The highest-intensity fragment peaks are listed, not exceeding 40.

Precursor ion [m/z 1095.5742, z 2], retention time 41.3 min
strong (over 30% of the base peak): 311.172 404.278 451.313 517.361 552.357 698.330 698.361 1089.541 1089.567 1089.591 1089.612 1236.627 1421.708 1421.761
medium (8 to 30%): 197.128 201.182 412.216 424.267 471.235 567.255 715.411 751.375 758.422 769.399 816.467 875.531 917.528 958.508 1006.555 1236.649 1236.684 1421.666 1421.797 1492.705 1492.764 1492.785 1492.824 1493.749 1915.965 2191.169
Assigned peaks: 311.17: int. PVN; 451.31: y1; 471.24: b4; 552.36: y2; 567.26: b5-H2O; 698.36: b6; 751.38: b7-H2O; 769.40: b7; 816.47: y4; 917.53: y5; 958.51: y15^2+; 1089.57: y7; 1236.65: y8; 1421.71: y10; 1492.76: y11
Proposed peptide: (ac)-MTPVNLAGQFGDTTYTK(itraq8)
Reliability: 0.99
Mods: acetylation on the N-terminus and an iTRAQ 8-plex tag on K17
Molecular formula: C90[13C]7H152N23[15N]O31S
Calculated monoisotopic mass: 2189.0981 Da
Cleavages seen: 10 of 16
Protein match: RRM domain-containing protein (Ahy_A03g015876, A0A445E1J1)
Organism: Arachis hypogaea
Precursor neutral mass: 2189.134 Da
Order taken from the database: M1-T2, P3-V4, N5-L6, G8-Q9, G11-D12, T14-Y15

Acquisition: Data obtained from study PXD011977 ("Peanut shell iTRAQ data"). Taxonomy: Arachis hypogaea. Sample conditions: run type: fraction series; material: shell; extract: high-pH reversed-phase peptide fraction; itraq channels: mixed treatment conditions. The proteins had been digested by trypsin. The experiment used TripleTOF 5600 as its mass spectrometer.